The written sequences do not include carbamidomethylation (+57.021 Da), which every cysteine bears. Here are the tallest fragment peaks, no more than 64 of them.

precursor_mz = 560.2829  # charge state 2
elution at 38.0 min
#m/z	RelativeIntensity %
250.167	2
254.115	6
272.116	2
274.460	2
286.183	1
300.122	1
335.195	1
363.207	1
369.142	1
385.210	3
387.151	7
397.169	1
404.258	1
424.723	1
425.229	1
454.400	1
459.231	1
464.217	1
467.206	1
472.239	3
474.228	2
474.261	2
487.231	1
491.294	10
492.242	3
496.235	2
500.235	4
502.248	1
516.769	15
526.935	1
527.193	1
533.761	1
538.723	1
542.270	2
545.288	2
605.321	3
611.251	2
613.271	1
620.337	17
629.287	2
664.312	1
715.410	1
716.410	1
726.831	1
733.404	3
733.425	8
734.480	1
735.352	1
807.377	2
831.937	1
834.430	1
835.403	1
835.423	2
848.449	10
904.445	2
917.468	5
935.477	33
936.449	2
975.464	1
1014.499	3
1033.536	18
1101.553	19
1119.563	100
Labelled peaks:
  404.258 y3
  491.294 y4
  620.337 y5
  733.425 y6
  848.449 y7
  424.723 y7(2+)
  935.477 y8
  516.769 y9(2+)
  387.151 b4
  500.235 b5
  629.287 b6
  487.231 b9(2+)
  286.183 y2-NH3
  474.261 y4-NH3
  715.410 y6-H2O
  917.468 y8-H2O
  459.231 y8-H2O(2+)
  254.115 b3-H2O
  369.142 b4-H2O
  472.239 a5
  1119.563 p
  474.228 int. ESTR
  425.229 y7(2+) M+1
Match: SPSDLESTRK
Chance of being right: 99%
Runners-up: n/a
Elemental formula: C45H78N14O19
Calculated mass: 1118.5568 Da
Precursor error: -4.9 ppm
Backbone bonds with an ion: 8 of 9
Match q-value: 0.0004
Source protein: Glutamate dehydrogenase/leucine dehydrogenase (CCNA_02164, A0A0H3CBC2)
Location: 119-128
Stretches of unproven order: T8-R9

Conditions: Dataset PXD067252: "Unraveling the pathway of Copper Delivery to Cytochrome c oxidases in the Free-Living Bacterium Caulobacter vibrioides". Sample species: Caulobacter vibrioides NA1000. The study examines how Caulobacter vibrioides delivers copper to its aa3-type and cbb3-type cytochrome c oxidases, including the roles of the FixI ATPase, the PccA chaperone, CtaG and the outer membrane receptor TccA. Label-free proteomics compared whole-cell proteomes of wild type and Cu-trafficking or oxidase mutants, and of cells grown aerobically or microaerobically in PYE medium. Experimental condition: strain: NA1000; material: whole cells. The enzyme used for digestion was trypsin. Mass spectrometer: timsTOF Pro.